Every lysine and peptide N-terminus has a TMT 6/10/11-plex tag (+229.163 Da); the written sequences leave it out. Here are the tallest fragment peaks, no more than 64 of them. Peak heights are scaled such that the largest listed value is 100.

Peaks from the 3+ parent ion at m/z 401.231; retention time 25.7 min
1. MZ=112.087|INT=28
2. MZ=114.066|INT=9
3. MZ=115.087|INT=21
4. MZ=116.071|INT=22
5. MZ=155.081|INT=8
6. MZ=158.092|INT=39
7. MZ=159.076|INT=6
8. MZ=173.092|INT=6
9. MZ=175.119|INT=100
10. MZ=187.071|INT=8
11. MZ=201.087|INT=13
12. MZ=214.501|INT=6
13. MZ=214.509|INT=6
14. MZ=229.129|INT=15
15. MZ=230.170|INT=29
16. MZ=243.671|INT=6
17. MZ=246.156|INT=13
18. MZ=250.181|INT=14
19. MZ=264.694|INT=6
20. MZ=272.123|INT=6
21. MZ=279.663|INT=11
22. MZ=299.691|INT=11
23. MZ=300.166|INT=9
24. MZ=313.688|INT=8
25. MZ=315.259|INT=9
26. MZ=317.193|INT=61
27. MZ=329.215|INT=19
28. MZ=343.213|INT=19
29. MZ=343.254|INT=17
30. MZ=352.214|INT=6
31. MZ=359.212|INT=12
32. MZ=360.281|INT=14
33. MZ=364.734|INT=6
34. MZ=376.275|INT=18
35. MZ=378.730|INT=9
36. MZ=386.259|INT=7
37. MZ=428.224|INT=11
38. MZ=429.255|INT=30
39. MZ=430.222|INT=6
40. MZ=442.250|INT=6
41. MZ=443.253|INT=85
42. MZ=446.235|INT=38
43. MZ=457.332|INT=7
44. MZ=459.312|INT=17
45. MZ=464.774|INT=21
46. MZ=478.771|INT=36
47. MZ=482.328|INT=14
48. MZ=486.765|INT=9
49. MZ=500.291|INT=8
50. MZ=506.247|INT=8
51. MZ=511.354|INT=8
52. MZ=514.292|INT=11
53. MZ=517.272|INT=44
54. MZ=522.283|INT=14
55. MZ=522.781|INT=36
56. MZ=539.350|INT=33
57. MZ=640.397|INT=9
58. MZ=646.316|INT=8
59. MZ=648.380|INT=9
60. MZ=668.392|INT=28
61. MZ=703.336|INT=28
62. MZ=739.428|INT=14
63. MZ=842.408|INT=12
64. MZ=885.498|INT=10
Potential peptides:
1) LRGEAEAAR, probability 99%
Modified residues: only the fixed ones; Chemical formula: C47[13C]4H89N16[15N]O16; Matched intensity: 67%; Bond coverage: 8 of 8; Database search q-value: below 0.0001; Protein: Plectin (PLEC, A0A9L0RSR0); Protein positions: 2309-2317; Species: Equus caballus; Residues whose order the peaks leave open: none
Explained peaks: y1 at 175.119, y2 at 246.156, y3 at 317.193, y4 at 446.235, y5 at 517.272, y6 at 646.316, y7 at 703.336, y8++ at 430.222, b1 at 343.254, b2++ at 250.181, b4++ at 343.213, b5++ at 378.730, b6 at 885.498, b6++ at 443.253, b7++ at 478.771, b8++ at 514.292, y1-NH3 at 158.092, y2-NH3 at 229.129, y3-NH3 at 300.166, y4-H2O at 428.224, y8-NH3 at 842.408, b2-NH3 at 482.328, b3-NH3 at 539.350, b4-NH3 at 668.392, b5-NH3 at 739.428, a1 at 315.259, internal GE-CO at 159.076, internal EA-CO at 173.092, internal GE at 187.071, internal EA at 201.087, internal AEA at 272.123, immonium R-NH3 at 112.087, cleaved tag at 230.170

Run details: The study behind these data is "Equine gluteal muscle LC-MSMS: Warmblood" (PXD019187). The sample derives from Equus caballus. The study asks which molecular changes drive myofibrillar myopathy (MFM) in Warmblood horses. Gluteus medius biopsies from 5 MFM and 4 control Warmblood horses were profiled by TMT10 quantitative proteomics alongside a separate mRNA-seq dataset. The protein sample was treated with trypsin for digestion. The measurements were made on Q Exactive HF.